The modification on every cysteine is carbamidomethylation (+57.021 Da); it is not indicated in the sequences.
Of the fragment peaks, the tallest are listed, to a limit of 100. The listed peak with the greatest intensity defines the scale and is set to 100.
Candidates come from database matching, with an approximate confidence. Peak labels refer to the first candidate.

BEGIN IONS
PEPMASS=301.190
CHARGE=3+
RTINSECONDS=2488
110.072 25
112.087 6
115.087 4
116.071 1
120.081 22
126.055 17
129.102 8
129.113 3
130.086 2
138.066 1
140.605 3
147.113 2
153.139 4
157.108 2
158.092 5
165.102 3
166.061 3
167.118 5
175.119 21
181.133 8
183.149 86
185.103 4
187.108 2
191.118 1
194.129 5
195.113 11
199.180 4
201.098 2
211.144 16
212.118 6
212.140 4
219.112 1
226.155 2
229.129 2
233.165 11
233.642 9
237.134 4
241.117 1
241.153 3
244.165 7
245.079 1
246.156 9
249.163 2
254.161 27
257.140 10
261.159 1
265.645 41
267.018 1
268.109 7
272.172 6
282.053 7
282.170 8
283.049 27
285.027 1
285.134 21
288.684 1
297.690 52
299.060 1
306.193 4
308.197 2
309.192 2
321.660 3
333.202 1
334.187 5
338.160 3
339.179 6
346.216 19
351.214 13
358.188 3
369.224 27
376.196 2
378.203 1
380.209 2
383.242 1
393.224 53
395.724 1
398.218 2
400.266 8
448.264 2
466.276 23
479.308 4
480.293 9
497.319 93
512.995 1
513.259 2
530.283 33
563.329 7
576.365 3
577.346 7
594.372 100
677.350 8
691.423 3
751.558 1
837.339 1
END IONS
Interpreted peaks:
* 147.11 = y1
* 244.17 = y2
* 400.27 = y3
* 497.32 = y4
* 249.16 = y4^2
* 594.37 = y5
* 297.69 = y5^2
* 691.42 = y6
* 346.22 = y6^2
* 211.14 = b2
* 308.20 = b3
* 129.10 = y1-H2O
* 130.09 = y1-NH3
* 226.16 = y2-H2O
* 383.24 = y3-NH3
* 479.31 = y4-H2O
* 480.29 = y4-NH3
* 577.35 = y5-NH3
* 369.22 = b7-H2O^2
* 183.15 = a2
* 167.12 = int(PP-CO)
* 195.11 = int(PP)
* 254.16 = int(PR)
* 351.21 = int(PPR)
* 448.26 = int(PPPR)
* 112.09 = imm. R-NH3
* 129.11 = imm. R
Call: PLPPPRPK (prob. 0.90)
Theoretical neutral mass: 900.5545 Da
Intensity explained: 52%
Bond coverage: 6 of 7
Protein: ADP-ribosylation factor-binding protein GGA1 (GGA1, Q9UJY5)
Measured neutral mass: 900.548 Da
Residues the ladder does not order: P1-L2

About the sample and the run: Sample species: Homo sapiens. Fragmentation type: HCD.